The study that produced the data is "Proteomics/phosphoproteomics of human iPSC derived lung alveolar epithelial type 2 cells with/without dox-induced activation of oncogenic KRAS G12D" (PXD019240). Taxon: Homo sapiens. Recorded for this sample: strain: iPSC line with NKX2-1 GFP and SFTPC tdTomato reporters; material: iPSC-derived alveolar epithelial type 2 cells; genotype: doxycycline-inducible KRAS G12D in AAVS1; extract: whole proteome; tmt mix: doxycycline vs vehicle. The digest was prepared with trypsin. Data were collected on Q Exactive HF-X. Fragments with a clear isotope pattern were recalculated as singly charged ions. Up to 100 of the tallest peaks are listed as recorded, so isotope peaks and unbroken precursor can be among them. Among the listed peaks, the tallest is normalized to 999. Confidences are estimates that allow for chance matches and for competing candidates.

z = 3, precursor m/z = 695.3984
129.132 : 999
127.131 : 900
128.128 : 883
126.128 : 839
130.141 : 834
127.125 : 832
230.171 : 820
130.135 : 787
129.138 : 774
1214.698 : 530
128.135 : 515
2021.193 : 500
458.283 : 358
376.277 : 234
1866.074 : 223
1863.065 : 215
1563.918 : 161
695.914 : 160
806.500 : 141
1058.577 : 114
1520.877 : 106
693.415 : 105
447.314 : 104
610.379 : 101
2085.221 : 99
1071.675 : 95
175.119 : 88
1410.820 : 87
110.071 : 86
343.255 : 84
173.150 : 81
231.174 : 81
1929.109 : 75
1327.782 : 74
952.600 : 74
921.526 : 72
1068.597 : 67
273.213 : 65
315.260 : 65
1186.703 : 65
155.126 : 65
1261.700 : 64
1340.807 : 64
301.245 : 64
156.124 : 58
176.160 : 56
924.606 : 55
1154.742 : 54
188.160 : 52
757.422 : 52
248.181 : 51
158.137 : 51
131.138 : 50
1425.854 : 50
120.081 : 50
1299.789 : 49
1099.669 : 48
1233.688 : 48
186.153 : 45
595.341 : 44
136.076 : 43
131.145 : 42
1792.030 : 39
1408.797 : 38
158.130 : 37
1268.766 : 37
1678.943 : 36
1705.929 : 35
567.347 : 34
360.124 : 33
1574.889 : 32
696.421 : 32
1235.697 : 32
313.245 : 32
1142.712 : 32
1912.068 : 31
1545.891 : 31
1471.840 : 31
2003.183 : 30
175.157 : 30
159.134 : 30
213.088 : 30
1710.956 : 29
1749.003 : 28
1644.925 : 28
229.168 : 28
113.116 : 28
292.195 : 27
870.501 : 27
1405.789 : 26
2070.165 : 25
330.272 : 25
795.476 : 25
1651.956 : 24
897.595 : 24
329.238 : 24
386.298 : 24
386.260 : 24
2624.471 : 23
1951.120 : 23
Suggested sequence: [TMT6plex]-LDHK[TMT6plex]FDLM[Oxidation]YAK[TMT6plex], probability 99%
Modifications: a TMT 6/10/11-plex tag on the N-terminus, a TMT 6/10/11-plex tag on K4, oxidation on M8 and a TMT 6/10/11-plex tag on K11; Chemical formula: C88[13C]12H157N18[15N]3O24S; Precursor mass error: -0.5 ppm; Bonds covered: 10 of 10; Measured neutral mass: 2083.173 Da
Matched peaks: 129.132 -> reporter; 127.131 -> reporter; 128.128 -> reporter; 126.128 -> reporter; 130.141 -> reporter; 127.125 -> reporter; 230.171 -> tag ion; 130.135 -> reporter; 129.138 -> reporter; 1214.698 -> b6; 128.135 -> reporter; 458.283 -> b2; 376.277 -> y1; 806.500 -> y5-CH4SO; 693.415 -> y4-CH4SO; 447.314 -> y2; 610.379 -> y3; 1071.675 -> a5; 1410.820 -> b8-CH4SO; 110.071 -> imm. H; 343.255 -> b1; 231.174 -> tag ion iso1; 1327.782 -> b7; 952.600 -> b4; 921.526 -> y6-CH4SO; 1068.597 -> y7-CH4SO; 315.260 -> a1; 1186.703 -> a6; 924.606 -> a4; 757.422 -> DHK[TMT6plex]F internal; 131.138 -> reporter; 1425.854 -> y8-CH4SO; 120.081 -> imm. F; 1299.789 -> a7; 1099.669 -> b5; 595.341 -> b3; 136.076 -> imm. Y; 131.145 -> reporter; 567.347 -> a3; 1471.840 -> y8-H2O; 1644.925 -> b10-CH4SO; 870.501 -> y5